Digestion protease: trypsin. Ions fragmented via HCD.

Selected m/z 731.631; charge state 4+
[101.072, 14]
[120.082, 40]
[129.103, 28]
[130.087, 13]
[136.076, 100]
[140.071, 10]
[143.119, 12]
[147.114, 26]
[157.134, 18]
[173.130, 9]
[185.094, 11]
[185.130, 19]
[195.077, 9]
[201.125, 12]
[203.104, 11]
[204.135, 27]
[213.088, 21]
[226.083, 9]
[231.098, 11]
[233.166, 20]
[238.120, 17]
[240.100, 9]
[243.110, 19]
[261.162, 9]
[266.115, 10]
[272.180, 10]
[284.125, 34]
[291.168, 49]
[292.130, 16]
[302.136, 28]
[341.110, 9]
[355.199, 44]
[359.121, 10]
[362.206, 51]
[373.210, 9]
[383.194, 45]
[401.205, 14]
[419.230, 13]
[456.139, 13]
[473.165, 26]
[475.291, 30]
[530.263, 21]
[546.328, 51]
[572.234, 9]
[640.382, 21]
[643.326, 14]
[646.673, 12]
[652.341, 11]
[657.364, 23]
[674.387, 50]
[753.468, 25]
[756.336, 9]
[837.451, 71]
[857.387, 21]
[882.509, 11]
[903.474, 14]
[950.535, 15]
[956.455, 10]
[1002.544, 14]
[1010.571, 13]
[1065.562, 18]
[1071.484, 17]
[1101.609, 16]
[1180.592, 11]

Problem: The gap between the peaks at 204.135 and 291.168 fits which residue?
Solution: A gap of 87.033 fits serine (S), residue mass 87.032.

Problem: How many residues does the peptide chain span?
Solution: 27 residues long.

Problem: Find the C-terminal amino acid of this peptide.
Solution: Lysine [K].

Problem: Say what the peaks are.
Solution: 147.114: y1, 204.135: y2, 291.168: y3, 362.206: y4, 475.291: y5, 546.328: y6, 674.387: y7, 837.451: y8, 419.230: y8(2+), 950.535: y9, 1065.562: y10, 1180.592: y11, 231.098: b2, 302.136: b3, 401.205: b4, 652.341: b12(2+), 129.103: y1-H2O, 130.087: y1-NH3, 657.364: y7-NH3, 213.088: b2-H2O, 284.125: b3-H2O, 383.194: b4-H2O, 530.263: b5-H2O, 203.104: a2, 373.210: a4, 157.134: internal-AL-CO, 173.130: internal-IS-CO, 185.130: internal-AL, 201.125: internal-IS, 233.166: internal-FI-CO, 243.110: internal-NQ, 261.162: internal-FI, 292.130: internal-YQ, 359.121: internal-QDD, 473.165: internal-NQDD, 101.072: imm Q, 120.082: imm F, 136.076: imm Y

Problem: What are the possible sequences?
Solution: ETAVFINISRGDVVNQDDLYQALASGK
Confidence: 99%

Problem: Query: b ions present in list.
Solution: b2, b3, b4 and b12.